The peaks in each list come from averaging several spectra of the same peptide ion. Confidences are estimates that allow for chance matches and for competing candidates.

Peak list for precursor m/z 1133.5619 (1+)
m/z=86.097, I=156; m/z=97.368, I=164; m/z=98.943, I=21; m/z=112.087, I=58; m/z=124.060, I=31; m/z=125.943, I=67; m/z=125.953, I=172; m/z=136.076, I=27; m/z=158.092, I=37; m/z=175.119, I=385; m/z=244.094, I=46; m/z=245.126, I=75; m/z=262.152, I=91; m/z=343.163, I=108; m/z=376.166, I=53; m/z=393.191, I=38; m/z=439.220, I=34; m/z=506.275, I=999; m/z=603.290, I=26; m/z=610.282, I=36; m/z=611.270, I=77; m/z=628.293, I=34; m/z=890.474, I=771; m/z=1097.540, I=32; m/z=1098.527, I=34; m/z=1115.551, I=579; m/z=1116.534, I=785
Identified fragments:
- 86.097: immonium L/I
- 112.087: immonium R-NH3
- 175.119: y1
- 244.094: b2
- 262.152: y2
- 343.163: b3
- 393.191: y3
- 506.275: y4
- 603.290: y5-H2O
- 610.282: b6-H2O
- 611.270: b6-NH3
- 628.293: b6
- 890.474: y8
- 1115.551: precursor-H2O
- 1116.534: precursor-NH3
Best hit: QDVLGDLMSR
Confidence in the match: almost certain
Molecular formula: C46H80N14O17S
Theoretical neutral mass: 1132.5547 Da
Bond coverage: 6 of 9
Protein's organism: Escherichia coli

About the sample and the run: Organism: Escherichia coli. The fragmentation method was HCD.